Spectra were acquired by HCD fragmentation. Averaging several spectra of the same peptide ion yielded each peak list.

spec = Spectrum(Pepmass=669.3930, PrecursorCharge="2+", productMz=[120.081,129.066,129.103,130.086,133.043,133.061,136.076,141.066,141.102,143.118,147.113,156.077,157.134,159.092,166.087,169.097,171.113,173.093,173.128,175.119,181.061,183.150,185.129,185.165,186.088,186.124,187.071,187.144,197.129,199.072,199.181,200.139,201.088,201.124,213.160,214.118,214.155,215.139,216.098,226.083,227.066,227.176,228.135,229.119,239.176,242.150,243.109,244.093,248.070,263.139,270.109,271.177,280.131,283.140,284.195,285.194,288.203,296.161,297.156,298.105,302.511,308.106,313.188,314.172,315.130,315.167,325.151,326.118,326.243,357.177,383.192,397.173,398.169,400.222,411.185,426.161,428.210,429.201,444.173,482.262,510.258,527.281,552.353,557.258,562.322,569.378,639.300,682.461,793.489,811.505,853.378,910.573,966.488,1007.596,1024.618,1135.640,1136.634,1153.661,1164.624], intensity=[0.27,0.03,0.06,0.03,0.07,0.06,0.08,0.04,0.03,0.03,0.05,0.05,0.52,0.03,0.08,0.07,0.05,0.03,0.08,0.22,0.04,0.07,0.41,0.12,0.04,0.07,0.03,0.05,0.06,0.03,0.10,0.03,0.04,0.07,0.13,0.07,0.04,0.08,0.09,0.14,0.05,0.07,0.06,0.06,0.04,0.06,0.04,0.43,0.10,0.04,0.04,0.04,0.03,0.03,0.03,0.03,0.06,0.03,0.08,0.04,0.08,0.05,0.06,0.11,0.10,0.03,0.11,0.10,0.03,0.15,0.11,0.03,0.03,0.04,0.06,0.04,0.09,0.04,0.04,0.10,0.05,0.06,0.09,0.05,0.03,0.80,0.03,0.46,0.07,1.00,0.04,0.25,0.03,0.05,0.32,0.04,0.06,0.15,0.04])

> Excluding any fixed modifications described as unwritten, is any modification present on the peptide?
No reportable modification.

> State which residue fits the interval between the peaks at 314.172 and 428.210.
Spacing 114.038 -> asparagine (N), residue mass 114.043.

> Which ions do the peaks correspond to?
* 175.12 = y1+ +R
* 288.20 = y2+ +L
* 569.38 = y5+ +PAL
* 682.46 = y6+ +L
* 811.51 = y7+ +E
* 910.57 = y8+ +V
* 1024.62 = y9+ +N
* 1153.66 = y10+ +E
* 185.13 = b2+ +AL
* 314.17 = b3+ +E
* 428.21 = b4+ +N
* 527.28 = b5+ +V
* 271.18 = y2-NH3+
* 552.35 = y5-NH3+
* 793.49 = y7-H2O+
* 1007.60 = y9-NH3+
* 1135.64 = y10-H2O+
* 1136.63 = y10-NH3+
* 296.16 = b3-H2O+
* 411.19 = b4-NH3+
* 510.26 = b5-NH3+
* 639.30 = b6-NH3+
* 157.13 = a2+
* 400.22 = a4+
* 141.10 = int(PA-CO)
* 169.10 = int(PA)
* 186.12 = int(NV-CO)
* 199.18 = int(LL-CO)
* 201.12 = int(VE-CO)
* 214.12 = int(NV)
* 216.10 = int(EN-CO)
* 226.08 = int(EN-H2O)
* 227.18 = int(LL)
* 229.12 = int(VE)
* 244.09 = int(EN)
* 357.18 = int(LEN)

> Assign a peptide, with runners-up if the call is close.
1. ALENVELPALLR: 0.99

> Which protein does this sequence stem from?
Uncharacterized ABC transporter ATP-binding protein YbbA (ybbA, P0A9T8), residues 105 to 116.